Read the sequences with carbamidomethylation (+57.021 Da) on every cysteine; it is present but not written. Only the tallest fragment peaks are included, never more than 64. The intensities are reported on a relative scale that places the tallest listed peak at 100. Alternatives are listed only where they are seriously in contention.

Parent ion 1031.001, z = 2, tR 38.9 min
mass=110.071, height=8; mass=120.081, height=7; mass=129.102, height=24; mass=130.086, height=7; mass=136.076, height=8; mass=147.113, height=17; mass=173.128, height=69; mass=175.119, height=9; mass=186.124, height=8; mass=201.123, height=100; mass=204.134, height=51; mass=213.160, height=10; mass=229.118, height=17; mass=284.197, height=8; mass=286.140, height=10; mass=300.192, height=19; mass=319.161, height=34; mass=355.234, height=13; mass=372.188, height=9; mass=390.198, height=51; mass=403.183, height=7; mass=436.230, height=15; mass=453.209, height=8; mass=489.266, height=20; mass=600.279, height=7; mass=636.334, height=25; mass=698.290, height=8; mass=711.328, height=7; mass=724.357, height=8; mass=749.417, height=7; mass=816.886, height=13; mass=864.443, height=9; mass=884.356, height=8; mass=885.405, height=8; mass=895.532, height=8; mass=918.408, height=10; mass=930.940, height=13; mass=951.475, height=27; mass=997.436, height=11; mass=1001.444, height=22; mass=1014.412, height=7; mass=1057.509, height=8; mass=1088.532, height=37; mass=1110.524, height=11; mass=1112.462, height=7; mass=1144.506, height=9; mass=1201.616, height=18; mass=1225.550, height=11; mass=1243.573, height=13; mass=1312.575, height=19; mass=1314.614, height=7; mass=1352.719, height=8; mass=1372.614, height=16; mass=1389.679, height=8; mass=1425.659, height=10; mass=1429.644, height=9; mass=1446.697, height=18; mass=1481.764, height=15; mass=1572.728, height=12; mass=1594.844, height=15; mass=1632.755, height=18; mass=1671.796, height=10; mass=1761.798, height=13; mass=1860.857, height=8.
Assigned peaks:
  147.11 y1
  204.13 y2
  319.16 y3
  390.20 y4
  489.27 y5
  636.33 y6
  749.42 y7
  864.44 y8
  951.48 y9
  1088.53 y10
  1201.62 y11
  1389.68 y13
  1446.70 y14
  1632.76 y16
  816.89 y16++
  1761.80 y17
  1860.86 y18
  930.94 y18++
  201.12 b2
  300.19 b3
  1110.52 b11
  1312.58 b13
  1425.66 b14
  1572.73 b15
  1671.80 b16
  129.10 y1-H2O
  130.09 y1-NH3
  186.12 y2-H2O
  372.19 y4-H2O
  711.33 b8-H2O
  173.13 a2
  229.12 internal VE
  286.14 internal VEG
  453.21 internal IHSD
  110.07 imm H
  120.08 imm F
Best hit: TVVEGEGGMIHSDIFVADGK (0.99)
Mods: none | Elemental formula: C89H141N23O31S | Calculated monoisotopic mass: 2059.9885 Da | Intensity explained: 72% | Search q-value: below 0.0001 | Neutral mass: 2059.987 Da | Residues whose order the peaks leave open: T1-V2, G5-E6, G8-M9
Likely co-fragmented peptide: IVAAILENNQTPEGIRVPK (2+), giving b2 213.16, b3 284.20, b4 355.23, y8 895.53, y12 1352.72, y13 1481.76, y14 1594.84

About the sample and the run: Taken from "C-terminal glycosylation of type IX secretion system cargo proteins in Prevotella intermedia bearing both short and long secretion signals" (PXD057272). Sample origin: Prevotella intermedia ATCC 25611 = DSM 20706. Experimental condition: strain: ATCC 25611; medium: brain-heart infusion and tryptic soy broth with hemin, vitamin K and cysteine; time: 24 h growth. Digestion: trypsin. The data come from Orbitrap Fusion Lumos.